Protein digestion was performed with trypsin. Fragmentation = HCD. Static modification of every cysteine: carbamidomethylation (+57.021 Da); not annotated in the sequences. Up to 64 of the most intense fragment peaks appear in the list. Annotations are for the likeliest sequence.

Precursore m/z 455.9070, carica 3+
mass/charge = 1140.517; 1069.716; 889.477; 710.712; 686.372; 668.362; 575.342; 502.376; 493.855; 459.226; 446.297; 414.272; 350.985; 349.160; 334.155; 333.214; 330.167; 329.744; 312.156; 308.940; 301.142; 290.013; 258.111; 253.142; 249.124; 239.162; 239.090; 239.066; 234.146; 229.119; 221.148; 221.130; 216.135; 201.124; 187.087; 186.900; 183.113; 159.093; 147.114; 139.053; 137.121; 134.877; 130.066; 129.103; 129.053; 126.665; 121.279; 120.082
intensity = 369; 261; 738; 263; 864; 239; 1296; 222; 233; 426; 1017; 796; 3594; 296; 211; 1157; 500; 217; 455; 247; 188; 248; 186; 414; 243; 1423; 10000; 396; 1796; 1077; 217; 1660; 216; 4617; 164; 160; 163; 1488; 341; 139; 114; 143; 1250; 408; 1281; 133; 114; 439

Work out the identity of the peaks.
120.082 (Imm-F); 129.103 (y1-H2O); 147.114 (y1); 159.093 (Imm-W); 201.124 (a2); 216.135 (y2-H2O); 229.119 (b2); 234.146 (y2); 312.156 (b3-H2O); 330.167 (b3); 333.214 (y3); 446.297 (y4); 459.226 (b4-H2O); 575.342 (y5); 686.372 (y6-NH3); 889.477 (y7)

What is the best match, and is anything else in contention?
#1 DLTFWQELVSK (99%)

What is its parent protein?
Cyclin-G1 (CCNG1, P51959), residues 237 to 247.